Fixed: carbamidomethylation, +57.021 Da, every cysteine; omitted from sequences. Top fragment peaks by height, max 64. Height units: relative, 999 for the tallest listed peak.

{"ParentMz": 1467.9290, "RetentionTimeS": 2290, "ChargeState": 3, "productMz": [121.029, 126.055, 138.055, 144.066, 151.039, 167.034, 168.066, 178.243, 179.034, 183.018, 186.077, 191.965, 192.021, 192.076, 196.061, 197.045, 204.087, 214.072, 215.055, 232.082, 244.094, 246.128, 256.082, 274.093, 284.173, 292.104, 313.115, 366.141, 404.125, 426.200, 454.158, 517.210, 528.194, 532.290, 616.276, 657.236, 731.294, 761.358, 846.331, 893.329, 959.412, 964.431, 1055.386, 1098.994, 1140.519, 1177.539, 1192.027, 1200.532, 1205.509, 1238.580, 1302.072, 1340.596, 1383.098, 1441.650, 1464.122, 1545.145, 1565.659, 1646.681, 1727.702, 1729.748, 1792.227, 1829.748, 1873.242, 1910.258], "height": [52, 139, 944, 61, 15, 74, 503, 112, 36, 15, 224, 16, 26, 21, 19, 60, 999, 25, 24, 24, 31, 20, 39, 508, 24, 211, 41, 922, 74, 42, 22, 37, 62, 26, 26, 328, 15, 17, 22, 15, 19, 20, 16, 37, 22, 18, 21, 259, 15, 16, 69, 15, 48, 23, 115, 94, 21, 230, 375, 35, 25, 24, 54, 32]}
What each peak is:
mz,ion
284.173,y2
532.290,y4
761.358,y6
1238.580,y10
244.094,b2
404.125,b3
517.210,b4
616.276,b5
731.294,b6
846.331,b7
959.412,b8
1205.509,b10-H2O
138.055,HexNAc fragment
144.066,HexNAc fragment
168.066,HexNAc-2H2O
186.077,HexNAc-H2O
204.087,HexNAc
274.093,NeuAc-H2O
292.104,NeuAc
366.141,HexHexNAc
528.194,Hex2HexNAc
657.236,HexHexNAcNeuAc
1098.994,Y0²⁺
1200.532,Y1²⁺
1302.072,Y2²⁺
1383.098,Y3²⁺
1464.122,Y4²⁺
1545.145,Y5²⁺
Proposed peptide: DQCIVDDITYNVN(HexNAc4Hex5NeuAc2)DTFHK
Match confidence: 0.90
Modifications: an N-glycan of composition HexNAc4Hex5NeuAc2 on N13
Formula: C178H277N31O95S
Intensity explained: 76%
Bond coverage: 10 of 17
Taxon: Homo sapiens
Order taken from the database: D1-Q2, T9-V12, N13-D14, T15-F16, H17-K18

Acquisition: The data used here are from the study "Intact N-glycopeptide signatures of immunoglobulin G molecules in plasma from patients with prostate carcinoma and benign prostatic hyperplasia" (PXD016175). The sample originates from Homo sapiens. Sample details: material: blood plasma, purified IgG; clinical group: benign prostatic hyperplasia; extract: HILIC N-glycopeptide enrichment. Protease for the digest: trypsin. Acquired on Orbitrap Fusion Lumos with HCD.